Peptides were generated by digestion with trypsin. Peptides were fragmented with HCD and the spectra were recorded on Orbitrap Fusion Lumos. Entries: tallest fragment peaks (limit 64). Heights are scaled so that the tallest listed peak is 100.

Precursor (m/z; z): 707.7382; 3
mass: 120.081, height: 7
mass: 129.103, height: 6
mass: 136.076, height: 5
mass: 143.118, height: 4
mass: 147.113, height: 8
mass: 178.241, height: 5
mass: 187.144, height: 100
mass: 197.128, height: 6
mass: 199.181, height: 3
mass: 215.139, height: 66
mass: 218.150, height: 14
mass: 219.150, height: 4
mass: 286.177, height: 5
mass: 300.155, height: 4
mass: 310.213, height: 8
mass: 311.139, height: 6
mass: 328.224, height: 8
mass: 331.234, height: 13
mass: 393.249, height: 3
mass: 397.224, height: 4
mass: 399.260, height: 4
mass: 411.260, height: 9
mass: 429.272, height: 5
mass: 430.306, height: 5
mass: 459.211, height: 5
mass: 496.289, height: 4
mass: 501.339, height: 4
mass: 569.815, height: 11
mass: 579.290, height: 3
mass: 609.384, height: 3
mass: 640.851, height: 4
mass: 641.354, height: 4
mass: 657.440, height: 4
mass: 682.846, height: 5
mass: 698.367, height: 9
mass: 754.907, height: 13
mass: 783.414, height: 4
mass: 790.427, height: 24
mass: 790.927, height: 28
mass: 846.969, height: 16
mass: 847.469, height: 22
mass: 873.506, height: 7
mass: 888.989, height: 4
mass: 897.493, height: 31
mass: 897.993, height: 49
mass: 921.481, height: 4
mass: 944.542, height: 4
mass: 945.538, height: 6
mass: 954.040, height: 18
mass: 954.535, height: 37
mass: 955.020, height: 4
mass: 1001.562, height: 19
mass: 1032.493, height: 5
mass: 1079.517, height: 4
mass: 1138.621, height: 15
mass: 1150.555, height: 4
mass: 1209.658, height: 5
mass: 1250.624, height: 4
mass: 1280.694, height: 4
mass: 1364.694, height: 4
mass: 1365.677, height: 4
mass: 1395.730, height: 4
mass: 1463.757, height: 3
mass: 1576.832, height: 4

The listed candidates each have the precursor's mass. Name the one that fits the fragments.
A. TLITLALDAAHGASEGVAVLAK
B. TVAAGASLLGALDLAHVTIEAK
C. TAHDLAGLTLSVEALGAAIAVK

A
b and y ions matched in the spectrum: 23 for A, 2 for B and 3 for C.

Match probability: 0.99
Ion assignments: [(147.11, "y1"), (218.15, "y2"), (331.23, "y3"), (430.31, "y4"), (501.34, "y5"), (873.51, "y9"), (944.54, "y10"), (1001.56, "y11"), (1138.62, "y12"), (569.82, "y12++"), (1209.66, "y13"), (1280.69, "y14"), (640.85, "y14++"), (1395.73, "y15"), (698.37, "y15++"), (754.91, "y16++"), (790.43, "y17++"), (846.97, "y18++"), (897.49, "y19++"), (954.04, "y20++"), (215.14, "b2"), (328.22, "b3"), (429.27, "b4"), (129.10, "y1-H2O"), (197.13, "b2-H2O"), (310.21, "b3-H2O"), (411.26, "b4-H2O"), (187.14, "a2"), (286.18, "int(TLA)"), (300.16, "int(ALD)"), (399.26, "int(ITLA)"), (641.35, "y14++ iso1"), (790.93, "y17++ iso1"), (847.47, "y18++ iso1"), (897.99, "y19++ iso1"), (954.54, "y20++ iso1")]